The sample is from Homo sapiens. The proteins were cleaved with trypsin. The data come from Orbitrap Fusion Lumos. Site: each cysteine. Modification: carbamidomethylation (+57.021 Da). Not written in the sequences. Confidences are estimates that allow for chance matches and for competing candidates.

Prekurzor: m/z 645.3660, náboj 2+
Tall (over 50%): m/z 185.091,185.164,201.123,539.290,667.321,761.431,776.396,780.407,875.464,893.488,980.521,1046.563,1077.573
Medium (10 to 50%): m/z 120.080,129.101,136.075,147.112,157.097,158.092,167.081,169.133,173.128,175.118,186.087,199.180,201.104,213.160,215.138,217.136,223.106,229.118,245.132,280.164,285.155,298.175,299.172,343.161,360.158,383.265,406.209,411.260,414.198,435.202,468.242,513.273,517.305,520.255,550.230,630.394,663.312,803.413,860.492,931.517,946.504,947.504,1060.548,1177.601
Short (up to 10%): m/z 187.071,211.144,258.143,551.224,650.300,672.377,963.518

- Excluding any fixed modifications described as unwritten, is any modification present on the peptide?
  No modification to report.

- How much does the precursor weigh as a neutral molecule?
  Applying (m/z − 1.00728) × 2 yields 1288.717 Da.

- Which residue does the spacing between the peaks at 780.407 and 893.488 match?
  Observed 113.081, residue mass 113.084, matched to leucine or isoleucine (L/I).

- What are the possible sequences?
  IVPSLLFNMQK
Est. probability: 0.99

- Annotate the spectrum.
  - 185.16: a2+
- 1077.57: y9+
- 980.52: y8+
- 539.29: y9++
- 667.32: y5+
- 893.49: y7+
- 780.41: y6+
- 1060.55: y9-NH3+
- 298.18: int PSL
- 213.16: b2+
- 120.08: immonium F
- 520.26: y4+
- 129.10: y1-H2O+
- 280.16: int PSL-H2O
- 411.26: int PSLL
- 147.11: y1+
- 406.21: y3+
- 258.14: y2-NH3+
- 650.30: y5-NH3+
Another precursor seems to contribute: DINAVLIDMER, charge 2, m/z 644.83; its peaks: y1+ 175.12, b2+ 229.12, b3+ 343.16, b4+ 414.20, y3+ 435.20, y4+ 550.23, y5+ 663.31, y6+ 776.40, y7+ 875.46, y8+ 946.50